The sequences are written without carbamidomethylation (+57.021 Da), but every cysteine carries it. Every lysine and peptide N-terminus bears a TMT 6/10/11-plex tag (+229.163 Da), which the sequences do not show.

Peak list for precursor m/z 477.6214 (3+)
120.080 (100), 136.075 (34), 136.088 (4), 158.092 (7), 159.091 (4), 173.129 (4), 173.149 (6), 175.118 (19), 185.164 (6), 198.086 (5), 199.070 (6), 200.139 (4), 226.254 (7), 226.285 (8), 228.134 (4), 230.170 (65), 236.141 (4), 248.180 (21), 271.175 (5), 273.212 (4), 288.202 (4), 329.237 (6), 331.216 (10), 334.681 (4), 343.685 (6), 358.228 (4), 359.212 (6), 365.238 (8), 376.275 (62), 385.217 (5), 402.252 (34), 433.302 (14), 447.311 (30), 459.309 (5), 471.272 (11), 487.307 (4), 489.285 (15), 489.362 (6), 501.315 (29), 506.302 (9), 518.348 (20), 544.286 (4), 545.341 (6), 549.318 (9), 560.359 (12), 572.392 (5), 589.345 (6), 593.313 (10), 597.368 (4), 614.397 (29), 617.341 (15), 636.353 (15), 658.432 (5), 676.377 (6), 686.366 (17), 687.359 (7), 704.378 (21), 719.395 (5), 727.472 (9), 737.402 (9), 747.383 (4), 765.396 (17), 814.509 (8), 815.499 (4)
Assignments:
ion	m/z
y1	175.12
y2	288.20
y4	501.32
y5	614.40
y6	727.47
y7	814.51
b1	331.22
b2	402.25
b3	489.29
b4	617.34
b5	704.38
y1-NH3	158.09
y2-NH3	271.18
y3-NH3	385.22
y5-NH3	597.37
y9-H2O++	506.30
b3-H2O	471.27
b5-H2O	686.37
b5-NH3	687.36
a4	589.35
a5	676.38
whole tag	230.17
Proposed peptides:
1. TASQSLLVNLR (99%)
Monoisotopic mass: 1429.8456 Da
Error: -2.2 ppm
Explained intensity: 40%
Bonds covered: 9 of 10
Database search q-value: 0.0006
Precursor neutral mass: 1429.842 Da
Order taken from the database: V8-N9

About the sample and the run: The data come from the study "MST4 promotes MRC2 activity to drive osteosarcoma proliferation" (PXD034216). Biological source: Homo sapiens. Recorded for this sample: strain: SaOS-2; material: osteosarcoma cells; tmt mix: MST4 overexpression and empty vector control, three replicates each. Protein cleavage by trypsin. Spectra were acquired by HCD fragmentation; the instrument was Orbitrap Fusion.